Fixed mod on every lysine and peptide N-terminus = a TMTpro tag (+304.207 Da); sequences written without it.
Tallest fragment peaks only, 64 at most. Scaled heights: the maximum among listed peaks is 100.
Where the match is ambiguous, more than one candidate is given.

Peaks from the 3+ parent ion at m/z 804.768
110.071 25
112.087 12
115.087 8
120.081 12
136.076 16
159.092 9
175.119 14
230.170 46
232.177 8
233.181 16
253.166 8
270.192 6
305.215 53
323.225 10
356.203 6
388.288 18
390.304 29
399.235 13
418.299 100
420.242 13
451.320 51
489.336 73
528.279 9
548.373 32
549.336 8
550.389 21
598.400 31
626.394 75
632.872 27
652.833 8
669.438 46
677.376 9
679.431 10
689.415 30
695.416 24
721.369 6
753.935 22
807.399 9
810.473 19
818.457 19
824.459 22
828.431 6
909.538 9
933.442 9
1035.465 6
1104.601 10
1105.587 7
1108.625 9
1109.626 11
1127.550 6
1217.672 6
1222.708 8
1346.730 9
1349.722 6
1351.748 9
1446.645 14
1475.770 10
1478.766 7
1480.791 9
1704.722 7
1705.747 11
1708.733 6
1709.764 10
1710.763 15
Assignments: 451.320 = y1+ +K, 550.389 = y2+ +V, 679.431 = y3+ +E, 810.473 = y4+ +M, 909.538 = y5+ +V, 632.872 = y8++ +RAQ, 689.415 = y9++ +L, 753.935 = y10++ +E, 818.457 = y11++ +E, 418.299 = b1+ +L, 489.336 = b2+ +A, 626.394 = b3+ +H, 1035.465 = b6+ +C(triox)EE, 652.833 = b8++ +LR, 390.304 = a1+, 598.400 = a3+, 270.192 = int. LR, 356.203 = int. RAQ, 399.235 = int. ELR, 528.279 = int. EELR, 110.071 = immonium H, 112.087 = immonium R-NH3, 305.215 = cleaved tag
Peptide call: LAHC(triox)EELRAQVMEVK
Reliability: 0.90
Mods: trioxidation on C4 | Molecular formula: C90[13C]14H176N24[15N]4O32S2 | Monoisotopic mass: 2411.2798 Da | Intensity explained: 56% | Cleavages seen: 13 of 14 | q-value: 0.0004 | Source protein: Eukaryotic translation initiation factor 5B (EIF5B, O60841) | Residues: 850-864 | Stretches of unproven order: A9-Q10

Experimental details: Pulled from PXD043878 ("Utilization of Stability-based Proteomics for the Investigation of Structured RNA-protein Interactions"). The specimen is from Homo sapiens. The sample: strain: LNCaP; material: nuclear lysate. The proteins underwent trypsin digestion. The peptide ions were fragmented by HCD; the mass spectrometer was Orbitrap Exploris 480.